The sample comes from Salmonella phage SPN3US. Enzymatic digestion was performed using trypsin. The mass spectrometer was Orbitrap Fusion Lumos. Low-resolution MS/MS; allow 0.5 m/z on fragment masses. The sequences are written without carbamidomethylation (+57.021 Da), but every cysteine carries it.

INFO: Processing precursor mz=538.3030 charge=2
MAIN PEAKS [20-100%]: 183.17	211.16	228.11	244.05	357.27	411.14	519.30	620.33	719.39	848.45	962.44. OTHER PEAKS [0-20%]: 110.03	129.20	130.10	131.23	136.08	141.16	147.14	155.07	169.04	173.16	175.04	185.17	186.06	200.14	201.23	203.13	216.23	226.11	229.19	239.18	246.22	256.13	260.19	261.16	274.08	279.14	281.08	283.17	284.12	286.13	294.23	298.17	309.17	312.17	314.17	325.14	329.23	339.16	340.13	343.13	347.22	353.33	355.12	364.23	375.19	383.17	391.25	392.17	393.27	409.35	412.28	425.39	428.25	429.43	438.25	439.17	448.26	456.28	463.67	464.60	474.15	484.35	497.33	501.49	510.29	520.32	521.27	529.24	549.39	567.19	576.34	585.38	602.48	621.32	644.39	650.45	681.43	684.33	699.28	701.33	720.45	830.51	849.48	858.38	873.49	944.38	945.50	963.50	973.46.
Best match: INEVTATTVK
Posterior probability: 99%
Modifications: none
Theoretical neutral mass: 1074.5921 Da
Precursor error: -0.6 ppm
Intensity explained: 61%
Backbone bonds with an ion: 9 of 9
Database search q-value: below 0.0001
Peak assignments: {"y1 +K": 147.14, "y2 +V": 246.22, "y3 +T": 347.22, "y4 +T": 448.26, "y5 +A": 519.30, "y6 +T": 620.33, "y7 +V": 719.39, "y8 +E": 848.45, "y9 +N": 962.44, "b2 +IN": 228.11, "b3 +E": 357.27, "b4 +V": 456.28, "b8": 830.51, "y1-NH3": 130.10, "y9-NH3": 945.50, "b2-NH3": 211.16, "b3-H2O": 339.16, "b3-NH3": 340.13, "b4-H2O": 438.25, "a2": 200.14, "a4": 428.25, "y5 isotope": 520.32, "y6 isotope": 621.32, "y7 isotope": 720.45, "y8 isotope": 849.48, "y9 isotope": 963.50}